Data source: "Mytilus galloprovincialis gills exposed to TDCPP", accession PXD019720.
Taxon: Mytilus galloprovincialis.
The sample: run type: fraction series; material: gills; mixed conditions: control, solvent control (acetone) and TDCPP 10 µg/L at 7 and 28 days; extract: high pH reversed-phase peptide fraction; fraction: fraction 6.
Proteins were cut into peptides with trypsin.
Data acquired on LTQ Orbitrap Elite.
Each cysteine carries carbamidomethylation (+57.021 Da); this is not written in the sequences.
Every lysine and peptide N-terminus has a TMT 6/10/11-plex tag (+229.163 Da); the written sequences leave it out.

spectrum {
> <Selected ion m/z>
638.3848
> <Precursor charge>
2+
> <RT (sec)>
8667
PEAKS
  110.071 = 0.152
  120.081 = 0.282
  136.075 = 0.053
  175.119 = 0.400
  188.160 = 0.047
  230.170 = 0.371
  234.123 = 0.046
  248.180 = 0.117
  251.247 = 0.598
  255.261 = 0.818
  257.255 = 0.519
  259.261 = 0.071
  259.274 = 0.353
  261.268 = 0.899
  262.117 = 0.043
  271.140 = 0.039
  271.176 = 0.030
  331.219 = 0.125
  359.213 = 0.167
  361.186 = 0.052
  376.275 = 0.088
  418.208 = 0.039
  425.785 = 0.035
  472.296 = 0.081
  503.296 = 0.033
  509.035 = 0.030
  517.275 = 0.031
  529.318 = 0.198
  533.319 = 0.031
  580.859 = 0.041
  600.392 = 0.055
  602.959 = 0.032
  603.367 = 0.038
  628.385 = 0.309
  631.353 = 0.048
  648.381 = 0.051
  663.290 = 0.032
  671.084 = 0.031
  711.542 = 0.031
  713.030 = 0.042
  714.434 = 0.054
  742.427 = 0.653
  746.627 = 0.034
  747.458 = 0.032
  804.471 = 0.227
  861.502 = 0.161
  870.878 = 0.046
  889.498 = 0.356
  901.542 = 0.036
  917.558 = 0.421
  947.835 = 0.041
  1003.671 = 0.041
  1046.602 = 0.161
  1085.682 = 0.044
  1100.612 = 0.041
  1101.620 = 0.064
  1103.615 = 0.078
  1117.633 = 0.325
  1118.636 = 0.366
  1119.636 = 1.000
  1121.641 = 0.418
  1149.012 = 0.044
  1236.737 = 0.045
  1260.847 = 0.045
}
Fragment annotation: 120.081 [imm F]; 175.119 [y1]; 230.170 [intact tag]; 271.140 [int GVN]; 271.176 [y2-NH3]; 331.219 [a1]; 359.213 [b1]; 361.186 [int VNF]; 418.208 [int GVNF]; 472.296 [b2]; 529.318 [b3]; 600.392 [a4]; 628.385 [b4]; 631.353 [y5-NH3]; 648.381 [y5]; 714.434 [a5]; 742.427 [b5]; 804.471 [y7]; 861.502 [a6]; 889.498 [b6]; 917.558 [y8]
ID: EIGVNFVLR
Confidence in the match: 0.99
PTMs: only the fixed ones
Precursor error: +0.1 ppm
Share of listed intensity explained: 37%
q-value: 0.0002
Order taken from the database: V7-L8